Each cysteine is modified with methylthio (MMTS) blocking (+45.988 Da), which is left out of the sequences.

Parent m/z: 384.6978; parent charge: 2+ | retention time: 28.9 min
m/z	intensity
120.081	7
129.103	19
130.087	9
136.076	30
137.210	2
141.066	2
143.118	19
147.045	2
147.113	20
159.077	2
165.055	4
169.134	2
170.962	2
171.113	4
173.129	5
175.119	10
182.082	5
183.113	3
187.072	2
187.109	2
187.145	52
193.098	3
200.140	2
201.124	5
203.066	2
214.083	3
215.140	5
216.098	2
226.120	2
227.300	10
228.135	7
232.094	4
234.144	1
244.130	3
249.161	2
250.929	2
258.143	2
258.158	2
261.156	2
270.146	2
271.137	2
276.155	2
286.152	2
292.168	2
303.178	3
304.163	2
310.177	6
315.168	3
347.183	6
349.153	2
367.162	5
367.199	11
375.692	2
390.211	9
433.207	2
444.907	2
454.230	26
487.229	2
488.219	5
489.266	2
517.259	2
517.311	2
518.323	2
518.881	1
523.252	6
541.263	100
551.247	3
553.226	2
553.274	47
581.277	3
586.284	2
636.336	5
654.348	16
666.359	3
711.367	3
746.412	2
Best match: GGLSSGYK
Estimated probability: 50%
Competing matches: GGISSGYK [50%]
These differ only by I and L, which have the same mass.
Observed mass: 767.381 Da
Fragment annotation for the first candidate:
m/z 129.103: y1-H2O
m/z 130.087: y1-NH3
m/z 136.076: immonium Y
m/z 143.118: int(GL-CO)
m/z 147.113: y1
m/z 171.113: int(GL)
m/z 173.129: int(LS-CO)
m/z 183.113: int(LS-H2O)
m/z 200.140: a3
m/z 201.124: int(LS)
m/z 214.083: int(SSG-H2O)
m/z 228.135: b3
m/z 232.094: int(SSG)
m/z 258.143: int(GLS)
m/z 271.137: y5++
m/z 292.168: y2-H2O
m/z 310.177: y2
m/z 315.168: b4
m/z 347.183: y7-H2O++
m/z 367.199: y3
m/z 375.692: p-H2O++
m/z 454.230: y4
m/z 523.252: y5-H2O
m/z 541.263: y5
m/z 636.336: y6-H2O
m/z 654.348: y6
m/z 711.367: y7

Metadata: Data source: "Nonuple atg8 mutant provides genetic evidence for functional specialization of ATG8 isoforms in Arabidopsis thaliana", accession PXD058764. This sample is of Arabidopsis thaliana origin. The sample: strain: Col-0; material: seedlings, 7-day-old; extract: streptavidin pull-down of biotinylated proteins, on-bead trypsin digest. Digested with trypsin. Instrument: Orbitrap Exploris 480, HCD.